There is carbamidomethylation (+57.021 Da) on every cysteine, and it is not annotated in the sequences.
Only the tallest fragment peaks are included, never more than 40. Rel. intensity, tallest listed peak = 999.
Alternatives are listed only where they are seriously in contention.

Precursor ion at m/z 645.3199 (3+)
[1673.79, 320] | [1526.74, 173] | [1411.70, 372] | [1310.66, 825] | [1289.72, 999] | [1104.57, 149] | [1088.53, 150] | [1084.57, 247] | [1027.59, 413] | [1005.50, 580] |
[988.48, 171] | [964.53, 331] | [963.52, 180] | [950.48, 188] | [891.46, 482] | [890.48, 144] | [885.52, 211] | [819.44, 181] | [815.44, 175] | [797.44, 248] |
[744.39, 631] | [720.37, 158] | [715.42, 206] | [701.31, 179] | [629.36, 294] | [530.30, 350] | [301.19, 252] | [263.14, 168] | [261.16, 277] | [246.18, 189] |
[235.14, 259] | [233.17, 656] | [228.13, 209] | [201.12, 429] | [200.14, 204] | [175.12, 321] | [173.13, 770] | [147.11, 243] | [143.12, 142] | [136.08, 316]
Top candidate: IFFDTPEGHAVCSGAVVK
Posterior probability: 0.99
Mods: only the fixed ones | Molecular formula: C87H132N22O26S | Theoretical neutral mass: 1932.9404 Da | Precursor error: -1.3 ppm
Marked peaks: {"y1": 147.11, "y2": 246.18, "y3²⁺": 173.13, "y7": 720.37, "y8": 819.44, "y9": 890.48, "y11": 1084.57, "y13": 1310.66, "y14": 1411.70, "y15": 1526.74, "y16": 1673.79, "b2": 261.16, "a2": 233.17, "int. GAV": 228.13}
Probably co-isolated: SLEENQQVNFDVTQGPK, charge 3, m/z 644.98; its peaks: b2 201.12, y3 301.19, y5 530.30, y6 629.36, b6 701.31, y7 744.39, y8 891.46, y9 1005.50, y10 1104.57

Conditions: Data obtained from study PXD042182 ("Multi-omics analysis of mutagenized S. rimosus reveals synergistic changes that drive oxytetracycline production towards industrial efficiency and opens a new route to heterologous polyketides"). The sample material stems from Streptomyces rimosus subsp. rimosus. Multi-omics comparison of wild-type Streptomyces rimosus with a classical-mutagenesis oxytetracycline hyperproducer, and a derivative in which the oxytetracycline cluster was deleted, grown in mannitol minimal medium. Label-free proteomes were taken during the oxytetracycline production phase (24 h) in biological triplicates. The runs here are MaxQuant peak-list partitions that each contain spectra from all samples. Experimental condition: material: cells. Proteins were subjected to digestion with trypsin. MS instrument: Q Exactive HF. Where isotope peaks gave a fragment's charge, it was converted to its singly charged m/z.